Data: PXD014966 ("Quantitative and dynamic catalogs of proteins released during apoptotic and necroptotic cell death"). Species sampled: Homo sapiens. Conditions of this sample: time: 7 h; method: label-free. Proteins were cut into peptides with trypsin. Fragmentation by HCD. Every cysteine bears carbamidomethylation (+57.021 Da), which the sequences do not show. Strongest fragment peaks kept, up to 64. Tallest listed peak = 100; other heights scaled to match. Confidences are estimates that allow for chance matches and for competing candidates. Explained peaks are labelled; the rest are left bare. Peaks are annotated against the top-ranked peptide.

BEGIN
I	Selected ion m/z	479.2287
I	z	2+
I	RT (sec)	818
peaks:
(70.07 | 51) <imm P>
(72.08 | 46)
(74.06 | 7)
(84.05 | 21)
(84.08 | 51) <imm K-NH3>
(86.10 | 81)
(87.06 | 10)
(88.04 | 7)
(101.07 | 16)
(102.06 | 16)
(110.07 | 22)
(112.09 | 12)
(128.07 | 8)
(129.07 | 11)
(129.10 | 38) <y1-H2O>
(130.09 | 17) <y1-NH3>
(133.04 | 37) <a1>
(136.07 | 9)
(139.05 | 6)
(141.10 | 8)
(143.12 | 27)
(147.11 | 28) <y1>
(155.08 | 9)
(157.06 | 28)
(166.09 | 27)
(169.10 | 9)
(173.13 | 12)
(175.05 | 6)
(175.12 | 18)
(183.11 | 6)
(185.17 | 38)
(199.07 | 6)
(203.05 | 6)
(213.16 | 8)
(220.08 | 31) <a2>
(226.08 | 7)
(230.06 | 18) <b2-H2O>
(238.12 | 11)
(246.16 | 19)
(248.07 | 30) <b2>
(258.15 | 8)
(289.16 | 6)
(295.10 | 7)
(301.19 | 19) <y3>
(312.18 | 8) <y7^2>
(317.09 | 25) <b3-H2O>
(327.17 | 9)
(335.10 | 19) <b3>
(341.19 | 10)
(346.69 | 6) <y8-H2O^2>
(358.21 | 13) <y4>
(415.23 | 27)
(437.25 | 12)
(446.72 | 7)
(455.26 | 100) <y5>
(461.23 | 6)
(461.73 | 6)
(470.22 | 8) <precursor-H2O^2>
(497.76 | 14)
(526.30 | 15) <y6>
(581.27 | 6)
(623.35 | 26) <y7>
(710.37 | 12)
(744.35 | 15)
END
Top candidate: CSSPAPGPGK (99%)
Mods: only the fixed ones; Formula: C39H64N12O14S; Mass error: +4.5 ppm; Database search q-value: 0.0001; Protein: Actin-histidine N-methyltransferase (SETD3, Q86TU7); Residues: 36-45; Precursor neutral mass: 956.443 Da